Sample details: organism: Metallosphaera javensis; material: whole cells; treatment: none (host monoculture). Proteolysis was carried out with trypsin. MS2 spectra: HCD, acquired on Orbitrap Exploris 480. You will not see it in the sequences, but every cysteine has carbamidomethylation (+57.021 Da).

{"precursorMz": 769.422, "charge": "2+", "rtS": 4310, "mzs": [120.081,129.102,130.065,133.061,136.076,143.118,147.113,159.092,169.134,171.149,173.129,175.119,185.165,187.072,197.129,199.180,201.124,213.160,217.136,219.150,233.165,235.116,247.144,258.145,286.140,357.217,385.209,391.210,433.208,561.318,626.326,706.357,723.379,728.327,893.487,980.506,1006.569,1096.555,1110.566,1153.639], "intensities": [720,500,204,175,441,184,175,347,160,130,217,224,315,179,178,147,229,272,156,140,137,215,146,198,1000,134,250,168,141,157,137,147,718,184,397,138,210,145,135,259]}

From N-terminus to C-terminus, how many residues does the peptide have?
Its length is 15 residues.

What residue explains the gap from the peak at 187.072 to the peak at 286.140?
It works out to 99.068, which fits valine (V) (residue mass 99.068).

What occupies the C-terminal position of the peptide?
Asparagine [N].

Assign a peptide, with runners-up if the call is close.
ADVVFLGLPHGVSLN (confidence 99%)

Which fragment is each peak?
y1 +N	133.061
y6	626.326
y7 +P	723.379
y9 +GL	893.487
y10 +L	1006.569
y11 +F	1153.639
b2 +AD	187.072
b3 +V	286.140
b4 +V	385.209
y7-NH3	706.357
a3	258.145
internal SL-CO	173.129
internal SL	201.124
internal VF-CO	219.150
internal VF	247.144
internal PHGV	391.210
imm F	120.081

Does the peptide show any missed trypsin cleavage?
None.

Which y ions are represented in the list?
y1, y6, y7, y9, y10 and y11.

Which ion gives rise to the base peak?
The ion observed at m/z 286.140 is b3. It represents the first 3 residues (ADV), charge 1+.

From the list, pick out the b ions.
b2, b3 and b4.